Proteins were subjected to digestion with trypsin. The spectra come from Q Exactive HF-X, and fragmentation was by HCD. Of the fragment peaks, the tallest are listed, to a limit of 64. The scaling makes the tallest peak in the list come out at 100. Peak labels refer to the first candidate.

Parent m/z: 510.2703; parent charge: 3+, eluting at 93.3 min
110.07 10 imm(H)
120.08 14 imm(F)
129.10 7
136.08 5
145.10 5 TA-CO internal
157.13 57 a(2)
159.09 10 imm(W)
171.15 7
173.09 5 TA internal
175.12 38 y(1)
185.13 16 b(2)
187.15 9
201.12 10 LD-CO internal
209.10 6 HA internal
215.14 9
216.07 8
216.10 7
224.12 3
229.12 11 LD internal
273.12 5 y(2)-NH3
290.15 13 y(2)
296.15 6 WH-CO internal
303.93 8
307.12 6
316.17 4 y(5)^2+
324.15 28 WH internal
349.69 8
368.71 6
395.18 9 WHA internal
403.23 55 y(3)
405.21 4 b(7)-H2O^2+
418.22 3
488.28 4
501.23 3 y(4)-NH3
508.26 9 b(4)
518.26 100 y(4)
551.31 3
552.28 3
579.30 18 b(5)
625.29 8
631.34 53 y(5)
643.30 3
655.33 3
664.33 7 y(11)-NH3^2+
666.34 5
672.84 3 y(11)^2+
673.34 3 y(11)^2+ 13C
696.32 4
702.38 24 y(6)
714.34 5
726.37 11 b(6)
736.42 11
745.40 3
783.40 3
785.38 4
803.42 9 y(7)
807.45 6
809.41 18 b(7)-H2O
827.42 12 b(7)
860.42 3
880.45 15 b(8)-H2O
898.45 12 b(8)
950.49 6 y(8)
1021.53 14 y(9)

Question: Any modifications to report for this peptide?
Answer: None.

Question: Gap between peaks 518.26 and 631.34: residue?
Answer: Here the gap is 113.08, a match for leucine or isoleucine (L/I) with its residue mass of 113.08.

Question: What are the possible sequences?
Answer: AIWHAFTALDLDR [high, 99%]

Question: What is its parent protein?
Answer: Switch-associated protein 70 (Swap70, Q6A028), residues 11 to 23.

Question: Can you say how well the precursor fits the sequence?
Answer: Since the calculated m/z is 510.2684, the error works out to +3.7 ppm.